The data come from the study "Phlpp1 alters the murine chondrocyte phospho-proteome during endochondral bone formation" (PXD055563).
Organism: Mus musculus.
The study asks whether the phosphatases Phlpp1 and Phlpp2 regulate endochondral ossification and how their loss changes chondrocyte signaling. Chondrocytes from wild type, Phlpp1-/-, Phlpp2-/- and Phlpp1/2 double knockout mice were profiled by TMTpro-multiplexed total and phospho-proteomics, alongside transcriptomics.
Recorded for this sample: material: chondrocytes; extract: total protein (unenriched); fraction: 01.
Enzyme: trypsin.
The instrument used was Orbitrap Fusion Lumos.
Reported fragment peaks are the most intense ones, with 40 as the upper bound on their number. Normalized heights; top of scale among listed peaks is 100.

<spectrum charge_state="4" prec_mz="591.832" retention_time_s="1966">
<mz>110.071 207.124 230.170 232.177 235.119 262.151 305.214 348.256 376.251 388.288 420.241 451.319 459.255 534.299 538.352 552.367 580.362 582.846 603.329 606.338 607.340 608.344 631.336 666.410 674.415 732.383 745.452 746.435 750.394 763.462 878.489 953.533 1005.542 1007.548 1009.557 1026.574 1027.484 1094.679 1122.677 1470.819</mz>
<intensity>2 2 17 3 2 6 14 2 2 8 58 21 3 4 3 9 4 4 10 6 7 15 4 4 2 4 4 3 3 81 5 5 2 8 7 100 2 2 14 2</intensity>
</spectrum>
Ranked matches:
  [+304.2071]-AGQEK[+304.2071]PHGGNAEEK[+304.2071], fairly high, 90%
Modified residues: a TMTpro tag on the N-terminus, a TMTpro tag on K5 and a TMTpro tag on K14
Elemental formula: C83[13C]21H169N23[15N]6O32
Calculated mass: 2363.3015 Da
Explained intensity: 14%
Bonds covered: 5 of 13
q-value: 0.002
Taxon: Mus musculus
Observed mass: 2363.299 Da
Order taken from the database: G2-K5, P6-G9, N10-E12
Explained peaks:
- y1, 451.319
- y2, 580.362
- b1, 376.251
- b5, 1122.677
- b9, 1470.819
- a1, 348.256
- a5, 1094.679
- Imm-H, 110.071
- cleaved tag, 305.214